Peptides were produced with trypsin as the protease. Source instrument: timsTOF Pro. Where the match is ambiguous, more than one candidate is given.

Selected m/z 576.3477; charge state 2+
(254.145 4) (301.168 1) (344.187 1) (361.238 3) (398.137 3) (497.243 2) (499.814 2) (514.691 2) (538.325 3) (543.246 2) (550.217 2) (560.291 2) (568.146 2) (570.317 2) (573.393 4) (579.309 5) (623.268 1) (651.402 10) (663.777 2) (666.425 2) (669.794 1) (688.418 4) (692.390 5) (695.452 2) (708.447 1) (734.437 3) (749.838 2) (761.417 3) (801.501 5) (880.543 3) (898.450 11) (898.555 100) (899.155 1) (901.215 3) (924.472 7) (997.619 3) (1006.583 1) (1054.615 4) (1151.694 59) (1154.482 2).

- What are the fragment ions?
  y3 (361.238) | y5 (573.393) | y6 (688.418) | y7 (801.501) | y8 (898.555) | y9 (997.619) | b3 (254.145) | b6 (579.309) | b7 (692.390) | y8-18 (880.543) | prec (1151.694) | int. PLDIVL (651.402)

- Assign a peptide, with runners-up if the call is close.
  1. PGVPLDIVLTK (0.99)

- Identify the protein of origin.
  Uncharacterized protein (PDIGIT_LOCUS9452, A0A9W4UIK0), residues 51 to 61.

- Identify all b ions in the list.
  b3, b6 and b7.

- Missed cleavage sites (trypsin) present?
  Zero.

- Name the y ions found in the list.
  y3, y5, y6, y7, y8 and y9.